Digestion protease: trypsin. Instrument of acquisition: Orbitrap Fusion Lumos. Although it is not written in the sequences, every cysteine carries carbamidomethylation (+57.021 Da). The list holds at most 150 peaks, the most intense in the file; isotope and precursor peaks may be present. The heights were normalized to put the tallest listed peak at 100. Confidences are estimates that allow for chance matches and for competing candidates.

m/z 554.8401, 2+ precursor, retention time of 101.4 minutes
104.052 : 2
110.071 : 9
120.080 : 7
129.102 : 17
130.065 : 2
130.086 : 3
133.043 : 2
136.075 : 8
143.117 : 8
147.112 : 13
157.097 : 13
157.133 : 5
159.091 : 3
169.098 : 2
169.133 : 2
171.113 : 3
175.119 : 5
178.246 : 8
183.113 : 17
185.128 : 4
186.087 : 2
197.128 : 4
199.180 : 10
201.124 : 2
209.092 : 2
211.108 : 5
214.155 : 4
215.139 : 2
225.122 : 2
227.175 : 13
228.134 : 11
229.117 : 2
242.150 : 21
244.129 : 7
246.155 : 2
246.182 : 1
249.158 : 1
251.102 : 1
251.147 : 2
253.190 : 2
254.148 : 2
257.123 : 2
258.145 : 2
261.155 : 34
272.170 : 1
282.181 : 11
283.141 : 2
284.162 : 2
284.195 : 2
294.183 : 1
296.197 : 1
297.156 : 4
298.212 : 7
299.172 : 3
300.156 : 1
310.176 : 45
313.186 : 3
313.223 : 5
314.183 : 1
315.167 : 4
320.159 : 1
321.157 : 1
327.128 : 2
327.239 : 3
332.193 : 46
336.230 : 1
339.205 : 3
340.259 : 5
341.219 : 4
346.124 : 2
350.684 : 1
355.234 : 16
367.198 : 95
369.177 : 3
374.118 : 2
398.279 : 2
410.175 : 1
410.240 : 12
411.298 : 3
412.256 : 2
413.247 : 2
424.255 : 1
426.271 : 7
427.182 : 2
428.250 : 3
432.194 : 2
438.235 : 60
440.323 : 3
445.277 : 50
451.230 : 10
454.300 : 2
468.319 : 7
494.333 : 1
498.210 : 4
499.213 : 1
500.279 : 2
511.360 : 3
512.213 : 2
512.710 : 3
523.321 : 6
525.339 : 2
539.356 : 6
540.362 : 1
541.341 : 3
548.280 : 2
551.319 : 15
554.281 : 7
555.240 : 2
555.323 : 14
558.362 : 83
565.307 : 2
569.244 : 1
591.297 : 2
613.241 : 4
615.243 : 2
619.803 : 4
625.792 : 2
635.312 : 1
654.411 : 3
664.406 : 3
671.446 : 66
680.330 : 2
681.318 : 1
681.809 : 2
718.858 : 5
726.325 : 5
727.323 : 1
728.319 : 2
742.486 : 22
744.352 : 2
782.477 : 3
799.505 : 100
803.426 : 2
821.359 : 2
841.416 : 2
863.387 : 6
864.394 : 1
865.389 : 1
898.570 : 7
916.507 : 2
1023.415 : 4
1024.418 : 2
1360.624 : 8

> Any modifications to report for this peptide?
Yes, this peptide has cyclisation to pyroglutamate on the N-terminus.

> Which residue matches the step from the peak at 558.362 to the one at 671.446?
gap=113.084; residue=leucine or isoleucine (L/I); residue mass=113.084

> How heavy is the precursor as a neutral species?
Mass (neutral) 1107.666 Da, computed as (m/z − 1.00728) × 2.

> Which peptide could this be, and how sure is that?
1. [Gln->pyro-Glu]-QVVGAILLANK | 0.99

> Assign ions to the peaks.
129.102: y1-H2O; 130.086: y1-NH3; 147.112: y1; 157.097: internal VG; 157.133: internal AI-CO; 183.113: a2; 185.128: internal AI; 186.087: internal AN; 199.180: internal IL-CO; 211.108: b2; 227.175: internal IL; 228.134: internal VGA; 242.150: internal GAI; 244.129: y2-NH3; 261.155: y2; 282.181: a3; 298.212: internal AIL; 299.172: internal LAN; 310.176: b3; 314.183: y3-H2O; 315.167: y3-NH3; 332.193: y3; 336.230: y6 2+; 339.205: a4; 340.259: internal ILL; 341.219: internal VGAI; 355.234: internal GAIL; 367.198: b4; 410.240: a5; 411.298: internal AILL; 412.256: internal LLAN; 428.250: y4-NH3; 438.235: b5; 445.277: y4; 523.321: a6; 551.319: b6; 558.362: y5; 664.406: b7; 671.446: y6; 742.486: y7; 782.477: y8-NH3; 799.505: y8; 898.570: y9

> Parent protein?
Phosphodiesterase (g.20970, A0A1B6F756, Cuerna arida), residues 74 to 84.

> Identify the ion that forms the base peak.
At m/z 799.505: y8, corresponding to the last 8 residues (GAILLANK), charge 1+.